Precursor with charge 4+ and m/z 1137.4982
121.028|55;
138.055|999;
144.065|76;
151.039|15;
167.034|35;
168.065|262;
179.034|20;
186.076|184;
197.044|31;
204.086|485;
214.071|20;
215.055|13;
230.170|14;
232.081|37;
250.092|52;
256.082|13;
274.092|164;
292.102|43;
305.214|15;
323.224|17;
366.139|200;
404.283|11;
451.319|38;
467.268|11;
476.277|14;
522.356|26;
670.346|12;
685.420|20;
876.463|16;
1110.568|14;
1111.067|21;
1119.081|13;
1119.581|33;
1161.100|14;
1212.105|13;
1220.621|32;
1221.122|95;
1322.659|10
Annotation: 451.319 = y1 | 522.356 = y2 | 685.420 = y3 | 404.283 = b1 | 876.463 = b5 | 138.055 = ox HexNAc fragment | 144.065 = ox HexNAc fragment | 168.065 = ox HexNAc-2H2O | 186.076 = ox HexNAc-H2O | 204.086 = ox HexNAc | 274.092 = ox NeuAc-H2O | 292.102 = ox NeuAc | 366.139 = ox HexHexNAc | 1119.081 = Y0^2+ | 1220.621 = Y1^2+ | 305.214 = whole tag | 1119.581 = Y0^2+ isotope
Ranked matches:
- [+304.2071]-VDLEDFENNTAYAK[+304.2071], glycosylated (about 2310 Da of glycan, composition uncertain): probable, 90%
Measured neutral mass: 4545.964 Da

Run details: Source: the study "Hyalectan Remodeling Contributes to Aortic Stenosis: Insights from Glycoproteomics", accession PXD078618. Sample: Homo sapiens. Experimental condition: material: aortic valve leaflet; extract: guanidine HCl extract, glycopeptide enriched (HILIC-Z); multiplexed groups: control valve, noncalcified and calcified regions of diseased valve, pooled reference. Digested with trypsin. MS2 spectra: HCD, acquired on Orbitrap Ascend.